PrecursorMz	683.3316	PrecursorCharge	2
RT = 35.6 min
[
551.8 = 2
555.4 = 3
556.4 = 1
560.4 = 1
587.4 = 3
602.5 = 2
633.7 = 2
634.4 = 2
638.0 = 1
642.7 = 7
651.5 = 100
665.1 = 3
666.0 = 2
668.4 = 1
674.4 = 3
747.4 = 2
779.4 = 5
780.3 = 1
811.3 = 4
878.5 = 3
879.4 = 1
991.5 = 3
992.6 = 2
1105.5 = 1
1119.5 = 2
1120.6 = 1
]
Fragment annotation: 555.4: y_5+, 779.4: y_7+ +SD[Cation:Na], 878.5: y_8+ +V, 991.5: y_9+ +L, 587.4: b_5+, 811.3: b_7+ +SD[Cation:Na], 556.4: y_5+ isotope, 780.3: y_7+ isotope, 879.4: y_8+ isotope, 992.6: y_9+ isotope
Suggested sequence: VM[Oxidation]QLVSDFFGGK and a sodium ion in place of a proton (+21.982 Da), position not fixed by the fragments
Confidence in the match: 90%
Neutral mass: 1364.649 Da

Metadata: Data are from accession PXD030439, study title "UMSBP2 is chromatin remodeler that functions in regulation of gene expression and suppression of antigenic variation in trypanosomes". The sample was taken from Trypanosoma brucei. Sample details: material: cell lysate; treatment: affinity pull-down with TbUMSBP2 bait; extract: high-salt eluate, SDS-PAGE gel band, tryptic digest. The enzyme used for digestion was trypsin. MS2 spectra: CID, acquired on LTQ Orbitrap. Low-resolution MS/MS; allow 0.5 m/z on fragment masses.